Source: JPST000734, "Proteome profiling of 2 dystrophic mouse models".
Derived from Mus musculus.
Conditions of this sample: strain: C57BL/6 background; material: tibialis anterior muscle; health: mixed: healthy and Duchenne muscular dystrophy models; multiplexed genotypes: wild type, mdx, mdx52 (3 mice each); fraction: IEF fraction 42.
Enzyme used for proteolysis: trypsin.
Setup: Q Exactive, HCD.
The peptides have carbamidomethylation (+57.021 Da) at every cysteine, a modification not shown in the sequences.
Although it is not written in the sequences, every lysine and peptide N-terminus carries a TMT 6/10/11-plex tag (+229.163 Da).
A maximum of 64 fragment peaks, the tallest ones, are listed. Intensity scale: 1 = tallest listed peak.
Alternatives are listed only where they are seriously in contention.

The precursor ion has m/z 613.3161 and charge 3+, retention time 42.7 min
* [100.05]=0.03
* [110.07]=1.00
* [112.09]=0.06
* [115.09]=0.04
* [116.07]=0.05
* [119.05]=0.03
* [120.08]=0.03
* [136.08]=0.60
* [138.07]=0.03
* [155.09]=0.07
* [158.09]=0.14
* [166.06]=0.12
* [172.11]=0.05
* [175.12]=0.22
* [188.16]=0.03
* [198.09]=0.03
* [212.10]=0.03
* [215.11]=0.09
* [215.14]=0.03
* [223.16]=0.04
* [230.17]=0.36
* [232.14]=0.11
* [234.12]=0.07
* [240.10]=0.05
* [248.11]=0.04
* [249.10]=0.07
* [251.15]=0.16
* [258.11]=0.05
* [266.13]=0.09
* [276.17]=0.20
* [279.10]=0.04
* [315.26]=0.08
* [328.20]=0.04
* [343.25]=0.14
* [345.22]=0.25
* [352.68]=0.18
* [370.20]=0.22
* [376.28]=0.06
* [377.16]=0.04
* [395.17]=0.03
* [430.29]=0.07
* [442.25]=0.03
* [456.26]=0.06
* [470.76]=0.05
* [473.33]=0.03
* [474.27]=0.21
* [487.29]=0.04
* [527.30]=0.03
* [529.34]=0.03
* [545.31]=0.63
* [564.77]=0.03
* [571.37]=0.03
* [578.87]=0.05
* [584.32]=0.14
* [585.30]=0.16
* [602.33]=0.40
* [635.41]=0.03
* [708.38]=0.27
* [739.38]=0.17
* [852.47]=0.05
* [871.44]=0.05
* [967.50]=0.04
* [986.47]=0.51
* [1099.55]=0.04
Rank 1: LSDYYDIHQEIGR - 99%
Chemical formula: C79[13C]4H125N20[15N]O26; Calculated mass: 1836.9209 Da; Error: +3.0 ppm; Protein match: Striated muscle-specific serine/threonine-protein kinase (Speg, Q62407); Residues: 1602-1614; Species: Mus musculus; Neutral mass: 1836.926 Da; Order not fixed by the main ion series: none
Peaks accounted for:
* [100.05]=0.03 "?"
* [110.07]=1.00 "imm(H)"
* [112.09]=0.06 "imm(R-NH3)"
* [115.09]=0.04 "?"
* [116.07]=0.05 "?"
* [119.05]=0.03 "?"
* [120.08]=0.03 "?"
* [136.08]=0.60 "imm(Y)"
* [138.07]=0.03 "?"
* [155.09]=0.07 "?"
* [158.09]=0.14 "y1-NH3"
* [166.06]=0.12 "?"
* [172.11]=0.05 "?"
* [175.12]=0.22 "y1"
* [188.16]=0.03 "?"
* [198.09]=0.03 "?"
* [212.10]=0.03 "?"
* [215.11]=0.09 "y2-NH3"
* [215.14]=0.03 "?"
* [223.16]=0.04 "internal IH-CO"
* [230.17]=0.36 "cleaved tag"
* [232.14]=0.11 "y2"
* [234.12]=0.07 "?"
* [240.10]=0.05 "internal QE-H2O"
* [248.11]=0.04 "?"
* [249.10]=0.07 "?"
* [251.15]=0.16 "internal IH"
* [258.11]=0.05 "internal QE"
* [266.13]=0.09 "internal HQ"
* [276.17]=0.20 "?"
* [279.10]=0.04 "internal DY"
* [315.26]=0.08 "a1"
* [328.20]=0.04 "y3-NH3"
* [343.25]=0.14 "b1"
* [345.22]=0.25 "y3"
* [352.68]=0.18 "?"
* [370.20]=0.22 "y6²⁺"
* [376.28]=0.06 "?"
* [377.16]=0.04 "internal HQE-H2O"
* [395.17]=0.03 "internal HQE"
* [430.29]=0.07 "b2"
* [442.25]=0.03 "?"
* [456.26]=0.06 "y4-H2O"
* [470.76]=0.05 "?"
* [473.33]=0.03 "?"
* [474.27]=0.21 "y4"
* [487.29]=0.04 "?"
* [527.30]=0.03 "b3-H2O"
* [529.34]=0.03 "?"
* [545.31]=0.63 "b3"
* [564.77]=0.03 "?"
* [571.37]=0.03 "?"
* [578.87]=0.05 "?"
* [584.32]=0.14 "y5-H2O"
* [585.30]=0.16 "y5-NH3"
* [602.33]=0.40 "y5"
* [635.41]=0.03 "?"
* [708.38]=0.27 "b4"
* [739.38]=0.17 "y6"
* [852.47]=0.05 "y7"
* [871.44]=0.05 "b5"
* [967.50]=0.04 "y8"
* [986.47]=0.51 "b6"
* [1099.55]=0.04 "b7"